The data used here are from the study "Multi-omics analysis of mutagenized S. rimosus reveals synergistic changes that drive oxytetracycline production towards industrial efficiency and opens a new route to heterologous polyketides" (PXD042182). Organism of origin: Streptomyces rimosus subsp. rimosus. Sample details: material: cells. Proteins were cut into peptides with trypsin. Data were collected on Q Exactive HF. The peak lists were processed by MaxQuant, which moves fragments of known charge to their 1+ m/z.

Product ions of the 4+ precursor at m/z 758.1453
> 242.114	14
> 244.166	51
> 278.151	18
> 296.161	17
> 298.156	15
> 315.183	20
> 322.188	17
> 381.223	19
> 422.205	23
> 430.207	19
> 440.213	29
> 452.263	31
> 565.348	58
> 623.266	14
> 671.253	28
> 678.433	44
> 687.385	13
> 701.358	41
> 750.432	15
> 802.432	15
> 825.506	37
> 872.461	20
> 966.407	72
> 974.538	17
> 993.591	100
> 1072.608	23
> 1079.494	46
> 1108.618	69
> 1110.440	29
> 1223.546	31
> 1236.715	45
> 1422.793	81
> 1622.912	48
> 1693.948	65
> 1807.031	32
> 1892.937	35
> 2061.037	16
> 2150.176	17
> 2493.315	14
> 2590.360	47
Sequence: SGPPTPDDLDDLLATVWKDPAFLLAHPK (0.99)
Theoretical neutral mass: 3028.5546 Da | Precursor mass error: -0.8 ppm | Share of listed intensity explained: 73% | Backbone bonds with an ion: 17 of 27 | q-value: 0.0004 | Protein match: Major membrane protein I (mmpI2, A0ABY3YUV1) | Protein's organism: Streptomyces rimosus | Measured neutral mass: 3028.552 Da | Order not shown by the fragments: S1-P3, P4-T5, D7-L9, D10-L12, T15-V16, P20-A21, P27-K28
Ions assigned: 244.166 = y2; 381.223 = y3; 452.263 = y4; 565.348 = y5; 678.433 = y6; 825.506 = y7; 993.591 = y9; 1108.618 = y10; 1236.715 = y11; 1422.793 = y12; 1622.912 = y14; 1693.948 = y15; 1807.031 = y16; 2150.176 = y19; 2493.315 = y22; 2590.360 = y23; 242.114 = b3; 440.213 = b5; 1223.546 = b12; 422.205 = b5-18; 278.151 = int(PPT-18); 296.161 = int(PPT); 315.183 = int(WK); 322.188 = int(LAH); 430.207 = int(WKD); 623.266 = int(PPTPDD); 671.253 = int(PDDLDD)